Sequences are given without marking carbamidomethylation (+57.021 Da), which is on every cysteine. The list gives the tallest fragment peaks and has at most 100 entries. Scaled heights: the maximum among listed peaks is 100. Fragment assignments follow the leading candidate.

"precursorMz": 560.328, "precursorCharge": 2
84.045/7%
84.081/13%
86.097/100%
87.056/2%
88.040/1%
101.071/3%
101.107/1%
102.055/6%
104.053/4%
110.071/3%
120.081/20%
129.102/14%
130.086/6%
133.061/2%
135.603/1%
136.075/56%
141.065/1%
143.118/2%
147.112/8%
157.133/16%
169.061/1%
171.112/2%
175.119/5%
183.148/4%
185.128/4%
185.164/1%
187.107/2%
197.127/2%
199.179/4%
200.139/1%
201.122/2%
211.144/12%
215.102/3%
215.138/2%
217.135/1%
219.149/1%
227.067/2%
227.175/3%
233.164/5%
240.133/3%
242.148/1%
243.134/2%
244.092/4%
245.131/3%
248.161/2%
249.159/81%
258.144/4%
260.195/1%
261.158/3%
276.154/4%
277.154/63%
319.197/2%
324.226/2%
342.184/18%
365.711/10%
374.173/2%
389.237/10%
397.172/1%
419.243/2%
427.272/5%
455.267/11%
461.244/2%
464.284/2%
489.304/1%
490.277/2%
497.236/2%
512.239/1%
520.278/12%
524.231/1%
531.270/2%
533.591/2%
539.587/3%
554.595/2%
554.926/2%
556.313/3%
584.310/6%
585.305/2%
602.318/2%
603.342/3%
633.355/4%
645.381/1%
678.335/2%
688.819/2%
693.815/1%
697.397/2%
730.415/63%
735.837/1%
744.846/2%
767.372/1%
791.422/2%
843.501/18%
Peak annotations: {"y1": 147.112, "y2": 276.154, "y3": 389.237, "y4": 520.278, "y5": 633.355, "y6": 730.415, "y6++": 365.711, "y7": 843.501, "b2": 277.154, "y1-H2O": 129.102, "y1-NH3": 130.086, "y2-H2O": 258.144, "a2": 249.159, "internal-IP-CO": 183.148, "internal-LI-CO": 199.179, "internal-IP": 211.144, "internal-LE-CO": 215.138, "internal-LM-CO": 217.135, "internal-LI": 227.175, "internal-LE": 243.134, "internal-LM": 245.131, "internal-LIP": 324.226, "internal-PLM": 342.184, "internal-MLE": 374.173, "internal-IPLM": 455.267, "internal-PLMLE": 584.310, "E-H2O immonium": 84.045, "K-NH3 immonium": 84.081, "L/I immonium": 86.097, "K immonium": 101.107, "E immonium": 102.055, "M immonium": 104.053, "Y immonium": 136.075}
Suggested sequence: YLIPLMLEK [99%]
Modified residues: none
Calculated monoisotopic mass: 1118.6410 Da
Intensity explained: 78%
Cleavages seen: 7 of 8
Taxon: Bacillus atrophaeus
Precursor neutral mass: 1118.641 Da
Order not fixed by the main ion series: Y1-L2

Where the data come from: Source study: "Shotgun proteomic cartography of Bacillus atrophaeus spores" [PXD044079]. Derived from Bacillus atrophaeus ATCC 9372. The protease used was trypsin. Instrument of acquisition: Q Exactive HF.